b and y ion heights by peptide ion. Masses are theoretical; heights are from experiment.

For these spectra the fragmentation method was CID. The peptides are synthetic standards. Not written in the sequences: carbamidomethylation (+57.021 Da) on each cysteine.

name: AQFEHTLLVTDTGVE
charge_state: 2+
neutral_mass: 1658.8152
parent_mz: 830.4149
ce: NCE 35
247.1288,0.007 = y2
304.1503,0.011 = y3
347.1714,0.003 = b3
405.1980,0.047 = y4
414.2060,0.001 = b7²⁺
470.7480,0.003 = b8²⁺
476.2140,0.004 = b4
520.2249,0.048 = y5
520.2822,0.048 = b9²⁺
570.8060,0.011 = b10²⁺
592.8115,0.007 = y11²⁺
613.2729,0.010 = b5
621.2726,0.439 = y6
628.3195,0.023 = b11²⁺
657.3328,0.012 = y12²⁺
678.8433,0.055 = b12²⁺
707.3541,0.280 = b13²⁺
714.3206,0.018 = b6
720.3410,0.119 = y7
730.8670,0.011 = y13²⁺
756.8883,0.553 = b14²⁺
833.4251,0.002 = y8
940.4887,0.223 = b8
946.5092,0.008 = y9
1039.5571,1.000 = b9
1047.5569,0.005 = y10
1140.6047,0.148 = b10
1184.6157,0.009 = y11
1255.6317,0.077 = b11
1313.6583,0.007 = y12
1356.6794,0.056 = b12
1413.7009,0.052 = b13
1460.7268,0.006 = y13
1512.7693,0.004 = b14
$$$$

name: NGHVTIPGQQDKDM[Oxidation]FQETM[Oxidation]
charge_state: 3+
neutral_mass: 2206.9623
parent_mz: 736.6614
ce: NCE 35
267.1009,0.116 = y2
309.1306,0.009 = b3
360.1954,0.041 = b7²⁺
396.1435,0.072 = y3
408.1990,0.062 = b4
452.7354,0.025 = b9²⁺
509.2467,0.295 = b5
516.7647,0.026 = b10²⁺
524.2021,0.101 = y4
574.2782,0.011 = b11²⁺
622.3307,0.328 = b6
638.3256,0.091 = b12²⁺
652.7603,0.099 = y10²⁺
671.2705,0.138 = y5
695.8391,0.109 = b13²⁺
719.3835,0.290 = b7
769.3568,0.220 = b14²⁺
776.4050,0.025 = b8
793.8267,0.316 = y13²⁺
818.3059,0.029 = y6
842.8911,0.374 = b15²⁺
850.3687,0.030 = y14²⁺
900.8926,0.013 = y15²⁺
904.4636,0.048 = b9
906.9203,0.678 = b16²⁺
933.3328,0.047 = y7
950.4268,0.010 = y16²⁺
971.4416,1.000 = b17²⁺
1018.9562,0.007 = y17²⁺
1021.9655,0.799 = b18²⁺
1032.5221,0.020 = b10
1047.4669,0.014 = y18²⁺
1061.4279,0.026 = y8
1147.5491,0.023 = b11
1176.4547,0.025 = y9
1275.6440,0.004 = b12
1304.5133,0.011 = y10
$$$$

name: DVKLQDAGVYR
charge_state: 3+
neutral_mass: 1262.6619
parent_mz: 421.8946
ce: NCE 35
172.1024,0.001 = b3²⁺
175.1190,0.023 = y1
215.1026,0.128 = b2
219.1290,0.029 = y3²⁺
228.6445,0.005 = b4²⁺
247.6397,0.064 = y4²⁺
283.1583,0.066 = y5²⁺
292.6738,0.002 = b5²⁺
338.1823,0.350 = y2
340.6718,0.023 = y6²⁺
343.1976,0.022 = b3
350.1872,0.149 = b6²⁺
385.7058,0.551 = b7²⁺
414.2165,0.003 = b8²⁺
437.2507,0.097 = y3
456.2816,0.014 = b4
461.2431,0.016 = y8²⁺
463.7507,0.170 = b9²⁺
494.2722,0.806 = y4
525.2905,1.000 = y9²⁺
545.2824,0.009 = b10²⁺
565.3093,0.051 = y5
574.8248,0.005 = y10²⁺
584.3402,0.040 = b5
680.3362,0.051 = y6
699.3672,0.171 = b6
770.4043,0.034 = b7
808.3948,0.001 = y7
827.4258,0.051 = b8
921.4789,0.001 = y8
926.4942,0.001 = b9
$$$$

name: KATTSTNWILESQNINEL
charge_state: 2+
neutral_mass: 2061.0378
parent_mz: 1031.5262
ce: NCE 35
301.1870,0.007 = b3
375.1874,0.099 = y3
402.2347,0.019 = b4
488.2715,0.037 = y4
489.2667,0.027 = b5
590.3144,0.028 = b6
602.3144,0.102 = y5
623.3273,0.008 = b11²⁺
704.3574,0.070 = b7
730.3730,0.087 = y6
787.8941,0.071 = b14²⁺
817.4050,0.382 = y7
844.4361,0.228 = b15²⁺
890.4366,0.338 = b8
901.4576,0.175 = b16²⁺
946.4476,0.316 = y8
965.9789,0.950 = b17²⁺
1003.5208,1.000 = b9
1059.5317,0.476 = y9
1116.6047,0.625 = b10
1172.6157,0.220 = y10
1245.6473,0.888 = b11
1332.6794,0.169 = b12
1358.6951,0.103 = y11
1460.7380,0.233 = b13
1472.7380,0.062 = y12
1573.7856,0.021 = y13
1574.7809,0.120 = b14
1660.8177,0.026 = y14
1687.8650,0.297 = b15
1761.8654,0.017 = y15
1801.9080,0.014 = b16
1862.9131,0.015 = y16
1933.9502,0.001 = y17
$$$$

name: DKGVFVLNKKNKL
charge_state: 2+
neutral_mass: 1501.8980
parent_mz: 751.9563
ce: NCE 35
244.1292,0.016 = b2
260.1969,0.035 = y2
301.1506,0.020 = b3
374.2398,0.068 = y3
380.2236,0.002 = b7²⁺
400.2191,0.068 = b4
429.2820,0.003 = y7²⁺
437.2451,0.041 = b8²⁺
501.2926,0.015 = b9²⁺
502.3347,0.114 = y4
547.2875,0.076 = b5
552.3504,0.023 = y9²⁺
565.3400,0.116 = b10²⁺
601.8846,0.106 = y10²⁺
622.3615,0.095 = b11²⁺
630.3953,0.286 = y11²⁺
630.4297,0.286 = y5
646.3559,0.133 = b6
686.4090,1.000 = b12²⁺
694.4428,0.986 = y12²⁺
744.4727,0.304 = y6
759.4399,0.058 = b7
857.5567,0.272 = y7
873.4828,0.043 = b8
956.6251,0.212 = y8
1001.5778,0.135 = b9
1103.6935,0.388 = y9
1129.6729,0.170 = b10
1202.7620,0.024 = y10
1243.7157,0.044 = b11
1259.7834,0.079 = y11
$$$$

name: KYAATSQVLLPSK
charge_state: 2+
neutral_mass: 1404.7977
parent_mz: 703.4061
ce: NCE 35
234.1448,0.041 = y2
292.1656,0.078 = b2
331.1976,0.619 = y3
363.2027,0.029 = b3
425.2269,0.007 = b8²⁺
434.2398,0.051 = b4
436.2660,0.011 = y8²⁺
444.2816,0.221 = y4
481.7689,0.005 = b9²⁺
522.3084,0.010 = y10²⁺
535.2875,0.043 = b5
538.3110,0.005 = b10²⁺
557.3657,0.101 = y5
622.3195,0.036 = b6
630.3533,0.041 = b12²⁺
639.3586,0.030 = y12²⁺
656.4341,0.063 = y6
750.3781,0.040 = b7
784.4927,0.085 = y7
849.4465,0.112 = b8
871.5247,0.173 = y8
962.5306,0.287 = b9
972.5724,0.221 = y9
1043.6095,0.196 = y10
1075.6146,1.000 = b10
1114.6466,0.408 = y11
1172.6674,0.011 = b11
1259.6995,0.052 = b12
1277.7100,0.372 = y12
$$$$